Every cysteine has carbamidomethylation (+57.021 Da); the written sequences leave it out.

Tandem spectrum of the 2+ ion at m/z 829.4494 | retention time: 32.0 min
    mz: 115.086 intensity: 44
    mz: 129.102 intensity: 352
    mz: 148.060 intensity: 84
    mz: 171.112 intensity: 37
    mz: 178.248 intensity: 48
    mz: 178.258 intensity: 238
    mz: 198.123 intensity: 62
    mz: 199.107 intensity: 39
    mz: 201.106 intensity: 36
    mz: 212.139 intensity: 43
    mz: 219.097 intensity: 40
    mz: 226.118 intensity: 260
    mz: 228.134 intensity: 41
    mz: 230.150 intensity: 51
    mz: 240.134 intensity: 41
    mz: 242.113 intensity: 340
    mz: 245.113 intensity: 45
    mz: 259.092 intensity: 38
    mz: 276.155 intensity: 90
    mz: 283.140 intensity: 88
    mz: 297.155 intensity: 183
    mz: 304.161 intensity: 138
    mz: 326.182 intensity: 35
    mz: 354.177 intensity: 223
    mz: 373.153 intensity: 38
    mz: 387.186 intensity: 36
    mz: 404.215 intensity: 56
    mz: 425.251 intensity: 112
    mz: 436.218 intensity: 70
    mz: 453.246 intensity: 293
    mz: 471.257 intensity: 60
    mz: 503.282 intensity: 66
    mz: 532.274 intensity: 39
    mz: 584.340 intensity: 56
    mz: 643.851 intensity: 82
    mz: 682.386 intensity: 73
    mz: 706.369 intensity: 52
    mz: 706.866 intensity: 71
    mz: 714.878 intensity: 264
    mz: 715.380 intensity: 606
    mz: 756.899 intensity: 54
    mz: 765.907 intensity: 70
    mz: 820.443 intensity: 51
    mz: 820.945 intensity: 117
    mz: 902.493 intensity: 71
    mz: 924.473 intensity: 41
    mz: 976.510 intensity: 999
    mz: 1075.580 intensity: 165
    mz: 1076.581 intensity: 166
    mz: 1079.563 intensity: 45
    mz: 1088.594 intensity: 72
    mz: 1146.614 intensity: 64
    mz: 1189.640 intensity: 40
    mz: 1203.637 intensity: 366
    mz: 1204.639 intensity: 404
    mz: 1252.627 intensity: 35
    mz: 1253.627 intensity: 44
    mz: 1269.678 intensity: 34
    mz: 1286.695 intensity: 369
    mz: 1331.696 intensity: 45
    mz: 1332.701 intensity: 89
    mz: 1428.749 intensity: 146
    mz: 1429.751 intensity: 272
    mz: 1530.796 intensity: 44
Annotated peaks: y1 at 148.06, y2 at 304.16, y4 at 532.27, y8 at 976.51, y9 at 1075.58, y10 at 1146.61, y11 at 1203.64, y12 at 1331.70, y13 at 1428.75, y13^2 at 714.88, b2 at 230.15, b7 at 682.39, y13-17^2 at 706.37, b2-18 at 212.14, p-18^2 at 820.44, int(GAV) at 228.13, int(PQG) at 283.14, int(PQGA) at 354.18, int(PQGAV) at 453.25, y13-17^2 13C at 706.87, y9 13C at 1076.58, y11 13C at 1204.64
Top hit: KTPQGAVPAYLLDRE (prob. 99%)
Elemental formula: C74H120N20O23
Explained intensity: 46%
Bonds covered: 9 of 14
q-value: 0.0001
From protein: Ribosome biogenesis protein NSA2 homolog (NSA2, O95478)
Position in protein: 80-94
Organism: Homo sapiens
Observed mass: 1656.884 Da
Order not fixed by the main ion series: K1-T2, P8-L11, L12-D13

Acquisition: The sample was obtained from Homo sapiens. Sample details: material: cell lysate affinity pull-down; extract: anti-HA pull-down. The proteins underwent Glu-C digestion. Instrument and fragmentation method: Orbitrap Fusion Lumos, HCD.